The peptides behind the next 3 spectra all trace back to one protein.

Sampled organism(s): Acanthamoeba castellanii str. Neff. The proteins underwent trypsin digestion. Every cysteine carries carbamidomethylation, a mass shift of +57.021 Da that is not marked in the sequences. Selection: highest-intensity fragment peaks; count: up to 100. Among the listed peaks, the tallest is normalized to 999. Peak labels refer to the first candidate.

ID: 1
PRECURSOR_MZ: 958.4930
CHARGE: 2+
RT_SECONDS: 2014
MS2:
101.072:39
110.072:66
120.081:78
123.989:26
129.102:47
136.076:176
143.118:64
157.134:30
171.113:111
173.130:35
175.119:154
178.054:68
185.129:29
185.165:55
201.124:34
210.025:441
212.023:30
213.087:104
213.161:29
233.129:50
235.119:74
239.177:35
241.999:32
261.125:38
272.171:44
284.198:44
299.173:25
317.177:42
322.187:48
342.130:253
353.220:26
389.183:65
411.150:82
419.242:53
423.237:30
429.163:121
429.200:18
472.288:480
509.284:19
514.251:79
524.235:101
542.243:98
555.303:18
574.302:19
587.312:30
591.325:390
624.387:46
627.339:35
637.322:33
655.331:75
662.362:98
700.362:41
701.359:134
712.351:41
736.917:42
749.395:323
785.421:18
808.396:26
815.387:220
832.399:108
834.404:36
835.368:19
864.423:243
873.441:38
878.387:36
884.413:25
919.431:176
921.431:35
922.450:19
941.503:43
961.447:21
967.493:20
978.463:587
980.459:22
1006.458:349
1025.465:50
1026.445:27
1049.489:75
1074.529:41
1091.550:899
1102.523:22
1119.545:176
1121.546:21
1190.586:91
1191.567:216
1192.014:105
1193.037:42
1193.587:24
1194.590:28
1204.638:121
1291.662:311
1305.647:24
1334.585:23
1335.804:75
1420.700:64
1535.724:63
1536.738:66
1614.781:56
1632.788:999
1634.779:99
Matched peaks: 120.081 (Imm-F); 143.118 (a2); 171.113 (b2); 173.130 (internal-SI-CO); 175.119 (y1); 201.124 (internal-SI); 213.087 (internal-PD); 284.198 (b3); 322.187 (y2); 342.130 (internal-PDE); 423.237 (y3); 429.163 (internal-PDES); 542.243 (internal-PDESI); 574.302 (y5-NH3); 591.325 (y5); 655.331 (internal-PDESIL); 662.362 (y6); 712.351 (b7); 749.395 (y7); 864.423 (y8); 873.441 (y16++); 961.447 (y9-NH3); 978.463 (y9); 1074.529 (y10-NH3); 1091.550 (y10); 1204.638 (y11); 1291.662 (y12); 1420.700 (y13); 1535.724 (y14); 1536.738 (y14 iso1); 1614.781 (y15-H2O); 1632.788 (y15)
Top hit: GLLPDESILNDSAPATFR (0.99)

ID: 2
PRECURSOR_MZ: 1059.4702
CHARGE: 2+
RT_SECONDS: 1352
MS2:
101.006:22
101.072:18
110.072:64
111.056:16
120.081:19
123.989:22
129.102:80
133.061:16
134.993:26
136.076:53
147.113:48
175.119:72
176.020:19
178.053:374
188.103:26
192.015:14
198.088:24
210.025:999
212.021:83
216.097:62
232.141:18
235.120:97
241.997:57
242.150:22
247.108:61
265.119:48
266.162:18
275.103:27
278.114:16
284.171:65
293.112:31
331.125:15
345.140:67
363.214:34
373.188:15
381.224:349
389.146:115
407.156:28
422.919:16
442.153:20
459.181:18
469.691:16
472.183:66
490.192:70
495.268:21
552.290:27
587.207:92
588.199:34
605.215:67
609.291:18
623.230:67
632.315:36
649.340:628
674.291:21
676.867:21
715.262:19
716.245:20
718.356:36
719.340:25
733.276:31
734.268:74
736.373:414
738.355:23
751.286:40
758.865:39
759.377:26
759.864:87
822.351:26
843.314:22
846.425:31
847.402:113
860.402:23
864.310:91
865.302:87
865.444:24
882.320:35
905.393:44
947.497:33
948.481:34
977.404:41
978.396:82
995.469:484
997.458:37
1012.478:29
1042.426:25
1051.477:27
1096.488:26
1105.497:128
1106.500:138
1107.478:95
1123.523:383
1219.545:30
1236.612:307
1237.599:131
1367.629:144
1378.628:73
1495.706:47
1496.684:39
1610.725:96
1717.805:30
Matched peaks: 101.072 (Imm-Q); 110.072 (Imm-H); 129.102 (y1-H2O); 136.076 (Imm-Y); 147.113 (y1); 188.103 (internal-NT-CO); 198.088 (internal-NT-H2O); 216.097 (internal-NT); 235.120 (internal-PH); 242.150 (internal-LQ); 265.119 (a2); 266.162 (y2-H2O); 275.103 (b2-H2O); 278.114 (internal-YN); 284.171 (y2); 293.112 (b2); 331.125 (internal-NTD); 345.140 (internal-TDQ); 363.214 (y3-H2O); 373.188 (internal-QML); 381.224 (y3); 389.146 (b3-H2O); 407.156 (b3); 459.181 (internal-NTDQ); 490.192 (b4-H2O); 495.268 (y4); 552.290 (y5); 605.215 (b5-H2O); 623.230 (b5); 632.315 (y6-NH3); 649.340 (y6); 718.356 (y7-H2O); 719.340 (y7-NH3); 733.276 (b6-H2O); 734.268 (b6-NH3); 736.373 (y7); 751.286 (b6); 846.425 (y8-H2O); 847.402 (y8-NH3); 864.310 (b7-H2O); 865.302 (b7-NH3); 882.320 (b7); 977.404 (b8-H2O); 978.396 (b8-NH3); 995.469 (y9); 1106.500 (y10-NH3); 1123.523 (y10); 1236.612 (y11); 1495.706 (y13); 1610.725 (y14)
Top hit: EYNTDQMLQMQSPGNPHK (0.99)

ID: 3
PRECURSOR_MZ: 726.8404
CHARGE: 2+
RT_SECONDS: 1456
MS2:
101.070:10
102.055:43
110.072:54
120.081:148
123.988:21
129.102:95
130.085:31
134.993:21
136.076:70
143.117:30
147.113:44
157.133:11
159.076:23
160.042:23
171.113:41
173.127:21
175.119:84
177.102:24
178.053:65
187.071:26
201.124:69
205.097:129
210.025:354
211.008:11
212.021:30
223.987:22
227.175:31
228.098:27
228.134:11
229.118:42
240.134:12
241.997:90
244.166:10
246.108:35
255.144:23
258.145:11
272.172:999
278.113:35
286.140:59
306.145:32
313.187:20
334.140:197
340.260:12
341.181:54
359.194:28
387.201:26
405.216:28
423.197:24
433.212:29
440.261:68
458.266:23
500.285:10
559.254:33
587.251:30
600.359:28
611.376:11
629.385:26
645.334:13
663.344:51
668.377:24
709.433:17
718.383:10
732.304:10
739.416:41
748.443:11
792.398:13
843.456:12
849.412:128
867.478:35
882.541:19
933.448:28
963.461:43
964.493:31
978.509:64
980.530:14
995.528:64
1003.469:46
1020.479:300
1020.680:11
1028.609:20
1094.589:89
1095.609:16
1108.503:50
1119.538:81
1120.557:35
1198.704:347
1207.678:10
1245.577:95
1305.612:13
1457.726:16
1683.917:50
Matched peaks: 102.055 (Imm-E); 120.081 (Imm-F); 136.076 (Imm-Y); 159.076 (internal-GE-CO); 175.119 (y1); 177.102 (a2); 187.071 (internal-GE); 201.124 (internal-EV-CO); 205.097 (b2); 229.118 (internal-EV); 255.144 (y2-NH3); 272.172 (y2); 286.140 (internal-GEV); 306.145 (a3); 334.140 (b3); 387.201 (y3); 405.216 (a4); 433.212 (b4); 500.285 (y4); 587.251 (b6-NH3); 645.334 (y5-H2O); 663.344 (y5); 792.398 (y6); 849.412 (y7); 963.461 (y8); 1020.479 (y9); 1119.538 (y10); 1305.612 (y12)
Top hit: FGEVGNGEYLDPR (0.99)

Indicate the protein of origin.
F-actin-capping protein subunit alpha (ACA1_265330, L8H1E5).

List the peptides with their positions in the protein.
GLLPDESILNDSAPATFR (34-51), EYNTDQMLQMQSPGNPHK (52-69), FGEVGNGEYLDPR (75-87).

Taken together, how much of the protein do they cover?
They cover 18% of the protein, 49 of its 280 residues.